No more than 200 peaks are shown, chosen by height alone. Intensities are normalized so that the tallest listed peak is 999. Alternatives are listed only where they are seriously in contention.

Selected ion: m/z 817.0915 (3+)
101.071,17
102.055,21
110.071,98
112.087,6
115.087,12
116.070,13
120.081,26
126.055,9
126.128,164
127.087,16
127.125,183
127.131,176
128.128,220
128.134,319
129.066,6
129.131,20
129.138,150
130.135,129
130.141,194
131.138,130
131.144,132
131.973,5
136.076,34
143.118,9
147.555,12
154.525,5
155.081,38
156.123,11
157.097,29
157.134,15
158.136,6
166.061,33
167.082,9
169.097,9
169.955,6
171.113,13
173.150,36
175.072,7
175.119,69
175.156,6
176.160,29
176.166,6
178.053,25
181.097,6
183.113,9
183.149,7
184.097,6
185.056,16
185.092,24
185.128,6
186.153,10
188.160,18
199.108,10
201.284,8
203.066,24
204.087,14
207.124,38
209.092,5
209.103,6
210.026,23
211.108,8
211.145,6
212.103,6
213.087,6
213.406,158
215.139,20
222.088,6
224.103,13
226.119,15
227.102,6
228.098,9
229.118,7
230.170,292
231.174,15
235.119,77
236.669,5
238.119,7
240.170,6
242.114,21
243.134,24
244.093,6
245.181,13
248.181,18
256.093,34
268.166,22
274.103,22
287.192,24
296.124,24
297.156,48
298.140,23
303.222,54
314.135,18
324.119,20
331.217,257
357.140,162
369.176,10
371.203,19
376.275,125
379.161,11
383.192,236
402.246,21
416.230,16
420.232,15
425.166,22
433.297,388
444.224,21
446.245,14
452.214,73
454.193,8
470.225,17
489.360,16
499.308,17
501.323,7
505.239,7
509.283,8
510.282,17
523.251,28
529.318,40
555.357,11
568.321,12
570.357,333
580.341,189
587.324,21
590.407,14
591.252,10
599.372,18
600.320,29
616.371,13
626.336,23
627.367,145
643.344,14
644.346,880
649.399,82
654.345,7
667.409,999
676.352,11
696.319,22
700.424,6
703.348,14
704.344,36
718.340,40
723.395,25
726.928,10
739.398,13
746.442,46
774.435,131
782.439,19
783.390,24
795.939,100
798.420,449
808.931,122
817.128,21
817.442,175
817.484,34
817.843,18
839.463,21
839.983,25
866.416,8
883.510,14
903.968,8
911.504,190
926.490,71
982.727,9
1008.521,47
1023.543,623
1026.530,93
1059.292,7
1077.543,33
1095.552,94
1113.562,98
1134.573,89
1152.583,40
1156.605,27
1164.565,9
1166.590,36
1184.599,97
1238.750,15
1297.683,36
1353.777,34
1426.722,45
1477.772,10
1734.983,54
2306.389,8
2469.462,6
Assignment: (tmt)-TPTDPGLDSALEPSGDPHGK(tmt) (confident)
Precursor mass error: -0.5 ppm | Share of listed intensity explained: 76% | Bond coverage: 17 of 19 | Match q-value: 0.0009
Matched peaks:
667.409 y4
644.346 b4
1023.543 y8
798.420 b6
433.297 y2
570.357 y3
128.134 reporter
230.170 intact tag
331.217 b1
383.192 int. DPGL
128.128 reporter
130.141 reporter
911.504 b7
127.125 reporter
127.131 reporter
126.128 reporter
357.140 int. PSGD
129.138 reporter
131.144 reporter
131.138 reporter
130.135 reporter
376.275 y1
1113.562 b9
110.071 imm(H)
1184.599 b10
1095.552 b9-H2O
1026.530 b8
1134.573 y9-H2O
649.399 y4-H2O
235.119 int. PH
926.490 y7
303.222 a1
1008.521 b8-H2O
1426.722 b12
1152.583 y9
529.318 b3
207.124 int. PH-CO
155.081 int. PG
1297.683 b11
1166.590 b10-H2O
256.093 int. DSA-H2O
157.097 int. PS-CO
1156.605 a10
296.124 int. PTD-H2O
185.092 int. PS
243.134 int. LE
203.066 int. DS
626.336 b4-H2O
268.166 int. PGL
274.103 int. DSA
102.055 imm(E)
242.114 int. PSG
839.463 y6
129.131 reporter
215.139 int. LE-CO
782.439 y5
314.135 int. PTD
470.225 int. PGLDS
185.056 int. DS-H2O
127.087 int. PG-CO
231.174 intact tag isotope
420.232 y6++
157.134 int. AL-CO
883.510 a7
171.113 int. GL
224.103 int. PSG-H2O
199.108 int. PT
591.252 int. PSGDPH
167.082 int. PS-H2O
143.118 int. GL-CO
454.193 int. PSGDP
501.323 a3
229.118 int. LD
175.072 int. DS-CO
181.097 int. PT-H2O
185.128 int. AL
213.087 int. DP
227.102 int. EP
209.092 int. EP-H2O

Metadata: The sample material stems from Homo sapiens. Conditions of this sample: material: esophageal biopsy; multiplexed: Barrett's esophagus, paired adjacent normal and non-Barrett's control biopsies. Enzymatic digestion was performed using trypsin. Mass spectrometer: Q Exactive HF-X. The software merged each recognised isotope cluster into one peak at charge 1.